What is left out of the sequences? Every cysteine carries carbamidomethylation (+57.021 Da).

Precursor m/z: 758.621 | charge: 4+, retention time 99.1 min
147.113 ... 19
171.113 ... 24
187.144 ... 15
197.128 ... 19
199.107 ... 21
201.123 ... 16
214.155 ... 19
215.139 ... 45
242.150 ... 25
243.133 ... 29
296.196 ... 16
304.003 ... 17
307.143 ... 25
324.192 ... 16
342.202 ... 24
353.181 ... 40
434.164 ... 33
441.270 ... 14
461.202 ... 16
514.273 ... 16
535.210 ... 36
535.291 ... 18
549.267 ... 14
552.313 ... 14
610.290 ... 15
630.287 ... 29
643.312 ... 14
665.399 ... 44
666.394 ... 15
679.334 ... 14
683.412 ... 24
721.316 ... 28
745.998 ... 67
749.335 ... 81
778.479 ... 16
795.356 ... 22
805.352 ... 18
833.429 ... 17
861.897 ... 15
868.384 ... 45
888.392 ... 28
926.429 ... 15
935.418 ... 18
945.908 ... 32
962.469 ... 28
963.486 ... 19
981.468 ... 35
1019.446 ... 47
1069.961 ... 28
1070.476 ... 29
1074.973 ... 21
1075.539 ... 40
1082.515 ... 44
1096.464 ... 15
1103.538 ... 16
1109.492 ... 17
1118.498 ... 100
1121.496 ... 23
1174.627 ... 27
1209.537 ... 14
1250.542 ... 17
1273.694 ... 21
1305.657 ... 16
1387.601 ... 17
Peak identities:
514.27: y4
643.31: y5
935.42: y7
1121.50: y8
1250.54: y9
1387.60: y10
795.36: y12(2+)
888.39: y14(2+)
945.91: y15(2+)
1019.45: y16(2+)
1069.96: y17(2+)
1118.50: y18(2+)
746.00: y18(3+)
242.15: b2
683.41: b6
1109.49: y18-H2O(2+)
353.18: b3-NH3
552.31: b5-H2O
665.40: b6-H2O
778.48: b7-H2O
214.16: a2
461.20: internal-PTFD
Peptide: QLQVTLIPTFDSVAMHEWYEETHTR [very strong]
Modifications: none
Molecular formula: C136H203N35O42S
Calculated mass: 3030.4546 Da
Matched intensity: 39%
Further peaks fit a co-eluting peptide: EIVVLETLEDIDK [z=2] - y1 147.11, b2 243.13, b3 342.20, b4 441.27, y7 833.43, y8 962.47, y11 1273.69

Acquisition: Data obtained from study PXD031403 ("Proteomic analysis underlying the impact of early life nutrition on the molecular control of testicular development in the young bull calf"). The sample derives from Bos taurus. The sample: material: testes parenchyma. The digesting enzyme was trypsin. The instrument was Q Exactive, and the fragmentation method was HCD.